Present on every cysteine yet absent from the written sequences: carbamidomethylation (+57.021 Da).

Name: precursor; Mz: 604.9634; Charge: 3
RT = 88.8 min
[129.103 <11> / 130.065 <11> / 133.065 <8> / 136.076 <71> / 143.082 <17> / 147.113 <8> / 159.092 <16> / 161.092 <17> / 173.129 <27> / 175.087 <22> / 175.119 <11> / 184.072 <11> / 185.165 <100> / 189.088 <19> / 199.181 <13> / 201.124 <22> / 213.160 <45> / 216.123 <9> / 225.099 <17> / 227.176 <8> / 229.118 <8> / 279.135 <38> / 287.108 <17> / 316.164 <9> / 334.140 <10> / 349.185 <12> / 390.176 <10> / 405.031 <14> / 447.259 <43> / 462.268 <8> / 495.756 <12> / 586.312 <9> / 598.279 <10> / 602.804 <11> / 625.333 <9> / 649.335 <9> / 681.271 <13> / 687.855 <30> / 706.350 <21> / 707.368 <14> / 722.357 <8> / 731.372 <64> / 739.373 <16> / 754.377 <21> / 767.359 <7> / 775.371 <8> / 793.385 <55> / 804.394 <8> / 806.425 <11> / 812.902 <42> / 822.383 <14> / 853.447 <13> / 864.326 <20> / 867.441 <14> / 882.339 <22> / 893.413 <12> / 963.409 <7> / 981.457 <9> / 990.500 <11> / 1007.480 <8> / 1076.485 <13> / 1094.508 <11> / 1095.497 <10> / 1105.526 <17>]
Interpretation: STYSGLVDHVEYISSR
Chance of being right: 0.99
Runners-up: none
Modified residues: none; Formula: C79H121N21O28; Calculated mass: 1811.8690 Da; Intensity explained: 33%; Bonds covered: 12 of 15; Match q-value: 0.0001; Protein match: tRNA (uracil-O(2)-)-methyltransferase (TRM44, Q02648); Residues: 488-503; Species: Saccharomyces cerevisiae; Measured neutral mass: 1811.868 Da; Order not fixed by the main ion series: S1-T2, G5-L6
Identified fragments:
[129.103 <11> [n/a] / 130.065 <11> [n/a] / 133.065 <8> [n/a] / 136.076 <71> [Y immonium] / 143.082 <17> [n/a] / 147.113 <8> [n/a] / 159.092 <16> [n/a] / 161.092 <17> [a2] / 173.129 <27> [n/a] / 175.087 <22> [n/a] / 175.119 <11> [y1] / 184.072 <11> [n/a] / 185.165 <100> [n/a] / 189.088 <19> [b2] / 199.181 <13> [n/a] / 201.124 <22> [n/a] / 213.160 <45> [n/a] / 216.123 <9> [n/a] / 225.099 <17> [n/a] / 227.176 <8> [n/a] / 229.118 <8> [n/a] / 279.135 <38> [n/a] / 287.108 <17> [n/a] / 316.164 <9> [n/a] / 334.140 <10> [b3-H2O] / 349.185 <12> [y3] / 390.176 <10> [n/a] / 405.031 <14> [n/a] / 447.259 <43> [n/a] / 462.268 <8> [y4] / 495.756 <12> [y8^2] / 586.312 <9> [n/a] / 598.279 <10> [n/a] / 602.804 <11> [y10^2] / 625.333 <9> [y5] / 649.335 <9> [n/a] / 681.271 <13> [n/a] / 687.855 <30> [y12^2] / 706.350 <21> [n/a] / 707.368 <14> [n/a] / 722.357 <8> [n/a] / 731.372 <64> [y13^2] / 739.373 <16> [n/a] / 754.377 <21> [y6] / 767.359 <7> [b14-H2O^2] / 775.371 <8> [n/a] / 793.385 <55> [n/a] / 804.394 <8> [y14-NH3^2] / 806.425 <11> [n/a] / 812.902 <42> [y14^2] / 822.383 <14> [n/a] / 853.447 <13> [y7] / 864.326 <20> [n/a] / 867.441 <14> [n/a] / 882.339 <22> [n/a] / 893.413 <12> [n/a] / 963.409 <7> [n/a] / 981.457 <9> [n/a] / 990.500 <11> [y8] / 1007.480 <8> [n/a] / 1076.485 <13> [n/a] / 1094.508 <11> [n/a] / 1095.497 <10> [n/a] / 1105.526 <17> [y9]]

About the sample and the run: In terms of species, the sample is from Saccharomyces cerevisiae. Conditions of this sample: treatment: anti-FLAG pull-down (bait Xrn1-FLAG); extract: SDS-PAGE in-gel tryptic digest. Protease for the digest: trypsin. Peptides were fragmented with HCD and the spectra were recorded on Q Exactive.